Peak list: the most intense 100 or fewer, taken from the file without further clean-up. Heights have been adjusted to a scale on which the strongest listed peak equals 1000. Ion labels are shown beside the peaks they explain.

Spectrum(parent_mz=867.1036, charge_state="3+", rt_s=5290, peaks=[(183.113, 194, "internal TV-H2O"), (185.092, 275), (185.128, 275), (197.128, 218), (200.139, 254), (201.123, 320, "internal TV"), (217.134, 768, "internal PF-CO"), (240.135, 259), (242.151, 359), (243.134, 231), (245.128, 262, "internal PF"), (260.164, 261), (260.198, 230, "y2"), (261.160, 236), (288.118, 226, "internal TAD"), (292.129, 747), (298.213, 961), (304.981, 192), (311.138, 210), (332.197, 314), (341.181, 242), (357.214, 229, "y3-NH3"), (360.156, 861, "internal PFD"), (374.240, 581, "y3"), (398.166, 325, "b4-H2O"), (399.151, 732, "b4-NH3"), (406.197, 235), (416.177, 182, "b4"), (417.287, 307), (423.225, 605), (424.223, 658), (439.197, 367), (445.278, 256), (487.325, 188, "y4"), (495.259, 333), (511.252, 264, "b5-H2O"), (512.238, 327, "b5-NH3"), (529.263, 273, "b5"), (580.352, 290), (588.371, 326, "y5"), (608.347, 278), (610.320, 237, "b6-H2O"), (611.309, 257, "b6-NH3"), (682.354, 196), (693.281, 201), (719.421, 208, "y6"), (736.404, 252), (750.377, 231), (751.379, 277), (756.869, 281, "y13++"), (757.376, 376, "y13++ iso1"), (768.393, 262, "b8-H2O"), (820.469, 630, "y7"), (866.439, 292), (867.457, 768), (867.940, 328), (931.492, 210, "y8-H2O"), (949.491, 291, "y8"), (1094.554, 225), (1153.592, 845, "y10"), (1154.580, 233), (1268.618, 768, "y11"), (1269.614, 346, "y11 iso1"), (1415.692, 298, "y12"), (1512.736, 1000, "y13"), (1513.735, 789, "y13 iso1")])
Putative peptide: QTADIVGTVTTPFDGFETMTLNLK, 99%
Modified residues: none
Chemical formula: C115H183N27O39S
Calculated mass: 2598.2887 Da
Matched intensity: 54%
Backbone bonds with an ion: 13 of 23
Taxon: Dreissena polymorpha
Observed mass: 2598.289 Da

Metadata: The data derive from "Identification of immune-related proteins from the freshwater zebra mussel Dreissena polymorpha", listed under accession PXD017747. Sample species: Dreissena polymorpha. The sample was digested using trypsin. Measurements were performed with Q Exactive HF as the instrument.